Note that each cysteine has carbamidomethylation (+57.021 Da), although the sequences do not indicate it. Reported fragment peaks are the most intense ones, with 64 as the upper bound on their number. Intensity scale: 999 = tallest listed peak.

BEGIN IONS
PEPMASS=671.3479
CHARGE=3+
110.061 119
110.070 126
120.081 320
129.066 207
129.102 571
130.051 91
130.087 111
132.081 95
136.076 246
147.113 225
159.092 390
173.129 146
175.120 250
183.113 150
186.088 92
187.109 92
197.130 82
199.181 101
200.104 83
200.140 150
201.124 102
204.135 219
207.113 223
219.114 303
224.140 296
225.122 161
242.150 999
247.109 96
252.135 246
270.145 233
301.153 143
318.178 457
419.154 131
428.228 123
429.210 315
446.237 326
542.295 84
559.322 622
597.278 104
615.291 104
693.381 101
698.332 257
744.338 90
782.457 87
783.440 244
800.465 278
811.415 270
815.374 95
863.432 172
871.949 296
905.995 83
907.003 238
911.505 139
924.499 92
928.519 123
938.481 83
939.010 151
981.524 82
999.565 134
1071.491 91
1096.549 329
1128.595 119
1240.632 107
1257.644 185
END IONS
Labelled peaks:
- 147.113: y1
- 204.135: y2
- 318.178: y3
- 446.237: y4
- 559.322: y5
- 800.465: y7
- 928.519: y8
- 999.565: y9
- 1128.595: y10
- 1257.644: y11
- 693.381: y12^2+
- 871.949: y15^2+
- 270.145: b2
- 129.102: y1-H2O
- 130.087: y1-NH3
- 187.109: y2-NH3
- 301.153: y3-NH3
- 428.228: y4-H2O
- 429.210: y4-NH3
- 542.295: y5-NH3
- 783.440: y7-NH3
- 911.505: y8-NH3
- 1240.632: y11-NH3
- 863.432: y15-NH3^2+
- 252.135: b2-H2O
- 129.066: a1
- 242.150: a2
- 200.104: internal-AQ
- 159.092: immonium W
Call: (ac)-NLGNWKEEAQQLLQNGK
Match probability: 90%
Modified residues: acetylation on the N-terminus | Elemental formula: C87H138N26O29 | Taxon: Homo sapiens | Order not shown by the fragments: N1-L2, G3-W5, Q11-L12

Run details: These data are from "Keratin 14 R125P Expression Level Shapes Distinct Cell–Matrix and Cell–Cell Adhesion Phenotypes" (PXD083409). Taxonomy: Homo sapiens. Recorded for this sample: material: integrin adhesion complexes from keratinocytes; time: 72 h culture; extract: DTBP-crosslinked integrin adhesion complex isolation, in-gel trypsin digestion. Protein cleavage by trypsin. The mass spectrometer used for acquisition was Q Exactive HF.